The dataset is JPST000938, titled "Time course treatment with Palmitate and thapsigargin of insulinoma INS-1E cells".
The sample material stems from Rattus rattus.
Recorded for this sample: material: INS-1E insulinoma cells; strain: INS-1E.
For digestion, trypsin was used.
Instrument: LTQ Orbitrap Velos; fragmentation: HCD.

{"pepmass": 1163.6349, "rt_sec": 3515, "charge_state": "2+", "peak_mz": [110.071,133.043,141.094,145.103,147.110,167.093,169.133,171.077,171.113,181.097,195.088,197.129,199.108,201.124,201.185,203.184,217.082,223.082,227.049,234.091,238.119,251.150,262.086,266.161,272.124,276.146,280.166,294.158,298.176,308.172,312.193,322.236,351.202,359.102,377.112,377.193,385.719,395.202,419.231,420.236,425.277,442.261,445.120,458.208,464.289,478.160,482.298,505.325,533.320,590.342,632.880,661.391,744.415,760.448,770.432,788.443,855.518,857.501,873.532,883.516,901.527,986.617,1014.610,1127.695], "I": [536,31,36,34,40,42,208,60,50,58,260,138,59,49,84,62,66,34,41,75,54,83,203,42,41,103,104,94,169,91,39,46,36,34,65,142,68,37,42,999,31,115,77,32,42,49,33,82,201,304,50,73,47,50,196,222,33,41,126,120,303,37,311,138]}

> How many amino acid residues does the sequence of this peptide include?
19 residues.

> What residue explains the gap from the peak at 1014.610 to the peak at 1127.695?
The spacing of 113.085 matches leucine or isoleucine (L/I), whose residue mass is 113.084.

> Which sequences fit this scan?
[iTRAQ8plex]-DLGPTLLIHGVTPVTC[Carbamidomethyl]TDL
Match probability: 99%

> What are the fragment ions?
imm(H) = 110.071, imm(C(cam)) = 133.043, internal-HG-CO = 167.093, internal-PV-CO = 169.133, internal-LG = 171.113, internal-PT-H2O = 181.097, internal-HG = 195.088, internal-PV = 197.129, internal-PT = 199.108, internal-VT = 201.124, internal-TD = 217.082, internal-TC[Carbamidomethyl]-CO = 234.091, internal-IH = 251.150, internal-TC[Carbamidomethyl] = 262.086, internal-VTP-H2O = 280.166, internal-HGV = 294.158, internal-VTP = 298.176, internal-IHG = 308.172, internal-PTL = 312.193, internal-C[Carbamidomethyl]TD-H2O = 359.102, internal-C[Carbamidomethyl]TD = 377.112, internal-HGVT = 395.202, b1 = 420.236, internal-PTLL = 425.277, internal-PVTC[Carbamidomethyl] = 458.208, internal-TC[Carbamidomethyl]TD = 478.160, a2 = 505.325, b2 = 533.320, b3 = 590.342, b9++ = 632.880, b10++ = 661.391, a5 = 760.448, b5-H2O = 770.432, b5 = 788.443, a6 = 873.532, b6-H2O = 883.516, b6 = 901.527, a7 = 986.617, b7 = 1014.610, b8 = 1127.695

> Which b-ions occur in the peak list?
b1, b2, b3, b5, b6, b7, b8, b9 and b10.